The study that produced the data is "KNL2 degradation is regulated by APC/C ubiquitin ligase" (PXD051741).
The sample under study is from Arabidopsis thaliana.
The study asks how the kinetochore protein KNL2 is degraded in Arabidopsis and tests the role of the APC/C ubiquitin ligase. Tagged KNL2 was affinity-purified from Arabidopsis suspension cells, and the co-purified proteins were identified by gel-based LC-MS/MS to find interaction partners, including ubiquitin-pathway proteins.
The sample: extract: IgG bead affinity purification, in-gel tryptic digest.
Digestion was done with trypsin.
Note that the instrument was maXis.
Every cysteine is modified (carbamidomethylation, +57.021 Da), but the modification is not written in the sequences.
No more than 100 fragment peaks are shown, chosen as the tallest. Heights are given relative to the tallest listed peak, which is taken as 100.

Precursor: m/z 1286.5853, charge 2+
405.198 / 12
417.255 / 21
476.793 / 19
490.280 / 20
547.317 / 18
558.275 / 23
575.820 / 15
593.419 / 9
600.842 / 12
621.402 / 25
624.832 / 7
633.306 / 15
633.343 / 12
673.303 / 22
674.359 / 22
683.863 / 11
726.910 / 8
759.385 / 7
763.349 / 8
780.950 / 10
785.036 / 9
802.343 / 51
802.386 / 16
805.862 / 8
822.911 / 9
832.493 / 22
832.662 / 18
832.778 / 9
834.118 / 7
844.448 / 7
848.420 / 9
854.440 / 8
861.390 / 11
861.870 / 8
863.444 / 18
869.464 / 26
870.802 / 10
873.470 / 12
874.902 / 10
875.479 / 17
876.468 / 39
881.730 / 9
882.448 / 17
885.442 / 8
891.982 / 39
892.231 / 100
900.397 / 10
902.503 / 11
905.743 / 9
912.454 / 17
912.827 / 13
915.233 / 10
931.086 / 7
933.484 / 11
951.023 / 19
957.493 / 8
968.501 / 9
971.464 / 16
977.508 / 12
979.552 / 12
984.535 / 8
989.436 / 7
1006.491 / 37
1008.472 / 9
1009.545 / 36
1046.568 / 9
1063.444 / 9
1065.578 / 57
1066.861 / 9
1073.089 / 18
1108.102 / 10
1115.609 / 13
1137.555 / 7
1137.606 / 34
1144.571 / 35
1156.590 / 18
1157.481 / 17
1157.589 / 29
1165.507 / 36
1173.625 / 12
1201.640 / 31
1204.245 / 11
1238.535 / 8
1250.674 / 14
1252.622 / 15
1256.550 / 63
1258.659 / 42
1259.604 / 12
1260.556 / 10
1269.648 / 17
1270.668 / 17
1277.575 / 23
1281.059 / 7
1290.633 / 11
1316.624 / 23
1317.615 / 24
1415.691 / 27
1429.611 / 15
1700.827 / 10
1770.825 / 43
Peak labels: {"b11": 1256.550, "b7": 802.343, "y16": 1770.825, "y10": 1144.571, "y13": 1415.691, "y12": 1316.624, "b5": 558.275, "parent-H2O^2+": 1277.575, "b6": 673.303, "b10": 1157.481, "y5": 633.306, "y3": 405.198, "y11": 1259.604, "b11-H2O": 1238.535}
Matches: {"DTIEVDEPEEVGDPLTAEEVEEK": "90%"}
PTMs: none; Formula: C108H170N24O48; Monoisotopic mass: 2571.1599 Da; Precursor error: -1.5 ppm; Matched intensity: 21%; Cleavages seen: 9 of 22; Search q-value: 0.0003